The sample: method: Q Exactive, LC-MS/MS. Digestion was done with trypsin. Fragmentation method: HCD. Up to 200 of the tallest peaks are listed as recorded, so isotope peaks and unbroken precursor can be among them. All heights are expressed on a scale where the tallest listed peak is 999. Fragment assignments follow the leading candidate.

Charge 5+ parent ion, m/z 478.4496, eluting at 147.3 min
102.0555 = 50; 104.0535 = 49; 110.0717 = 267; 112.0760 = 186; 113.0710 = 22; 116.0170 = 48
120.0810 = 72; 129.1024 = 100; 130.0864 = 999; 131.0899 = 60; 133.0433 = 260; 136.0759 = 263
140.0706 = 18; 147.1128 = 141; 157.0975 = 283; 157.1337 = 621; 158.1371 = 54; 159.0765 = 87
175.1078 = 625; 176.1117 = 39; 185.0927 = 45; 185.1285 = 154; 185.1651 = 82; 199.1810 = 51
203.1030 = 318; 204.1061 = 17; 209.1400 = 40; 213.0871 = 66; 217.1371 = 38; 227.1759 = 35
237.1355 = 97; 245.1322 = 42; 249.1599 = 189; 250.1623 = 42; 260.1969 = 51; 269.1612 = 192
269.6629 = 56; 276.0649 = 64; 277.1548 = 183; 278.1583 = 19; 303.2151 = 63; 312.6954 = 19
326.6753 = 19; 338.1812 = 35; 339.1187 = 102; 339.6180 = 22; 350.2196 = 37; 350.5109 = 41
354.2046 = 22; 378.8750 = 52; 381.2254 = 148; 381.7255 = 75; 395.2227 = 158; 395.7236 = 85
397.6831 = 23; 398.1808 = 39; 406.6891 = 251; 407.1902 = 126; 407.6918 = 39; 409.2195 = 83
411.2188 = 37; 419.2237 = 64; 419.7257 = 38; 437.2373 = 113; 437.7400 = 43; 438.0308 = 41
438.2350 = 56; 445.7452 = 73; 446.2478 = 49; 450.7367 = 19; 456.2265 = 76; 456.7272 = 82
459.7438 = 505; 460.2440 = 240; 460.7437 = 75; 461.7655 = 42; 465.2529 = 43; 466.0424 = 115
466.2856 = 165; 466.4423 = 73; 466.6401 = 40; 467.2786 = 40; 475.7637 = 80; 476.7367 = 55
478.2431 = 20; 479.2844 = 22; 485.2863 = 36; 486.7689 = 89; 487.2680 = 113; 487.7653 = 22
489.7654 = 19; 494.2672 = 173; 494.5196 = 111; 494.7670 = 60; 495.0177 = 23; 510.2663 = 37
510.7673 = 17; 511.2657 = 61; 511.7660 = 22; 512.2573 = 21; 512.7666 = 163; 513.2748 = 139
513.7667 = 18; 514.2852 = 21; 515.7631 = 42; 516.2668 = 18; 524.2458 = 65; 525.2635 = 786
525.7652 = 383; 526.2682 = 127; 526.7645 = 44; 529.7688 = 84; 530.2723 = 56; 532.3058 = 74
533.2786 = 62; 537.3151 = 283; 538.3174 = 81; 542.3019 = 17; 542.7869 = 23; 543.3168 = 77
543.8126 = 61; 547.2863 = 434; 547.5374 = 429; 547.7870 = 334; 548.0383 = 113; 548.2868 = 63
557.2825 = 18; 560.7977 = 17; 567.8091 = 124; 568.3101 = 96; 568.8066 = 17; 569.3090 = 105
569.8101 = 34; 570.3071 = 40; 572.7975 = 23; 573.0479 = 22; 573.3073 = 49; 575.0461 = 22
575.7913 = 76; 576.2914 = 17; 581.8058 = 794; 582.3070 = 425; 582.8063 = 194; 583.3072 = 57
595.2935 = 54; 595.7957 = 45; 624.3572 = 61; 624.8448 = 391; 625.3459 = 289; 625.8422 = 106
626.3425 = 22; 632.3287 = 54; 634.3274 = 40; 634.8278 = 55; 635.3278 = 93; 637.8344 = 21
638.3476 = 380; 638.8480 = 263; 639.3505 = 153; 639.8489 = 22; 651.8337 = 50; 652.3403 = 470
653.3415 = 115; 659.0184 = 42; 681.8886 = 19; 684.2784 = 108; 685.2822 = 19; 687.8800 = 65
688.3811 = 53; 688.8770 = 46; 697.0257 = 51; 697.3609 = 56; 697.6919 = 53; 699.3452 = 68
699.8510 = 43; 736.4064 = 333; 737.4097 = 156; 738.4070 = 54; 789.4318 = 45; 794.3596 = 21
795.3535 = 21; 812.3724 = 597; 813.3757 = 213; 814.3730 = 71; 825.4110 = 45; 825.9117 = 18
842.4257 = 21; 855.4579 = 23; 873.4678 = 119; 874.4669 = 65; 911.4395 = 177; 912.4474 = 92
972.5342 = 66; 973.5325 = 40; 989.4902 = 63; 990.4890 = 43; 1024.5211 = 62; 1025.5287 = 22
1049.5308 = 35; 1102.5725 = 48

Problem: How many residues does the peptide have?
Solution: A total of 20 residues.

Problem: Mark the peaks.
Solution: 130.0864 y1-NH3 | 175.1078 a2 | 812.3724 y6 | 652.3403 y5 | 203.1030 b2 | 537.3151 y4 | 110.0717 imm. H | 136.0759 imm. Y | 133.0433 imm. C(cam) | 406.6891 y6(2+) | 813.3757 y6+i | 269.1612 y4(2+) | 911.4395 y7 | 512.7666 y8(2+) | 147.1128 y1 | 407.1902 y6(2+)+i | 653.3415 y5+i | 487.2680 b9-H2O(2+) | 569.3090 y9(2+) | 129.1024 y1-H2O | 912.4474 y7+i | 456.7272 y7(2+)+i | 538.3174 y4+i | 456.2265 y7(2+) | 814.3730 y6+2i | 699.3452 y11(2+) | 419.2237 b8-NH3(2+) | 303.2151 y2 | 1024.5211 y8 | 131.0899 y1-NH3+i | 269.6629 y4(2+)+i | 438.2350 y18(5+)+i | 697.3609 y17(3+)+i | 634.8278 y10(2+) | 697.6919 y17(3+)+2i | 697.0257 y17(3+) | 102.0555 imm. E | 104.0535 imm. M | 1102.5725 b10-H2O | 185.0927 b2-H2O | 699.8510 y11(2+)+i | 438.0308 y18(5+) | 634.3274 y5-H2O | 570.3071 y9(2+)+2i | 176.1117 a2+i | 407.6918 y6(2+)+2i | 398.1808 y6-NH3(2+) | 419.7257 b8-NH3(2+)+i | 569.8101 y9(2+)+i | 397.6831 y6-H2O(2+) | 487.7653 b9-H2O(2+)+i | 1025.5287 y8+i | 512.2573 y12(3+) | 795.3535 y6-NH3 | 794.3596 y6-H2O | 326.6753 y5(2+) | 204.1061 b2+i

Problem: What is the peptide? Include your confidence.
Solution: TTPDGRLLHEMILVC(cam)DAYRK
How sure: 0.99